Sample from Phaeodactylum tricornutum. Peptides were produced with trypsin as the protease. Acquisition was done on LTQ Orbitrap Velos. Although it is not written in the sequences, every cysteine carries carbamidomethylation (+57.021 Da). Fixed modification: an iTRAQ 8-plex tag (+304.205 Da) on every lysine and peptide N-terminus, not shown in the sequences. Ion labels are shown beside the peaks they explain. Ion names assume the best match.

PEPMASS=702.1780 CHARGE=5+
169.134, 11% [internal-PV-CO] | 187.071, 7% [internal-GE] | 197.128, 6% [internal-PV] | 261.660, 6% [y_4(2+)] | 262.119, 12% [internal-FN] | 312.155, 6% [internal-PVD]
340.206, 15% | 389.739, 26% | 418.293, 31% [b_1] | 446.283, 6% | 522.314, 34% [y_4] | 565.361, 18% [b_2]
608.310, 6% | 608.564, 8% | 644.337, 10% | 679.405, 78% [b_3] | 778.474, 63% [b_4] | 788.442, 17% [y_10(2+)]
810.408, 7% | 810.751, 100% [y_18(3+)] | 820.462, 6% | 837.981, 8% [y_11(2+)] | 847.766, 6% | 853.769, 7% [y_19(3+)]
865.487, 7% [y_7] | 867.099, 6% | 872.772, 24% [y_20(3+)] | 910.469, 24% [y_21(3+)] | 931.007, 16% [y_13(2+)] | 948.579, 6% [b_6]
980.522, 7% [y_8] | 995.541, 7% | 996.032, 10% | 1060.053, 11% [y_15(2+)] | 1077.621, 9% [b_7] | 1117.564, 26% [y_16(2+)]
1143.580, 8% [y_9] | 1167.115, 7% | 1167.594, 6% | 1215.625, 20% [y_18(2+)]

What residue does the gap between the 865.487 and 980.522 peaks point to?
The peaks are 115.035 apart, matching aspartate (D) with residue mass 115.027.

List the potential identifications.
IFNVIGEPVDEQ[Deamidated]GEVKYDETLPIHR, probability 98%

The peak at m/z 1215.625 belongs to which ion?
The annotation at m/z 1215.625 is y_18(2+), which stands for the last 18 residues (PVDEQGEVKYDETLPIHR), charge 2+.

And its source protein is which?
ATP synthase subunit beta, chloroplastic (atpB, A0T0D2), residues 94 to 118.